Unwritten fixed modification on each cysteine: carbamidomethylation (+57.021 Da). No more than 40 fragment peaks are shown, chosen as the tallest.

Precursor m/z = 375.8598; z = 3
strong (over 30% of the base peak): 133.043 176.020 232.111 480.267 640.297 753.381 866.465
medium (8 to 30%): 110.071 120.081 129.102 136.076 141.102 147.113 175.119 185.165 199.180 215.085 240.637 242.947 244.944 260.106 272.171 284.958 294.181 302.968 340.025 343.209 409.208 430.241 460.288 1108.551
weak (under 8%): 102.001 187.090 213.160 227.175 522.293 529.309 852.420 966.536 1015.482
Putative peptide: CVILCHAPR
ID confidence: 99%
Mods: only the fixed ones
Calculated mass: 1124.5583 Da
Intensity explained: 64%
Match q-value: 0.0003
Observed mass: 1124.558 Da
Explained peaks: 175.119 -> y1, 272.171 -> y2, 343.209 -> y3, 480.267 -> y4, 240.637 -> y4²⁺, 640.297 -> y5, 753.381 -> y6, 866.465 -> y7, 260.106 -> b2, 133.043 -> a1, 232.111 -> a2, 185.165 -> internal-VI-CO, 199.180 -> internal-IL-CO, 213.160 -> internal-VI, 227.175 -> internal-IL, 110.071 -> imm(H)

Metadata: The sample material stems from Nicotiana benthamiana. Conditions of this sample: material: leaf nuclear fractions and isolated Cajal bodies; extract: fluorescence-activated sorted nuclei and particles, crosslink reversed; method: label-free, Orbitrap Exploris 480, top20 HCD; pooled peak list. Enzyme used for proteolysis: trypsin. The software merged each recognised isotope cluster into one peak at charge 1.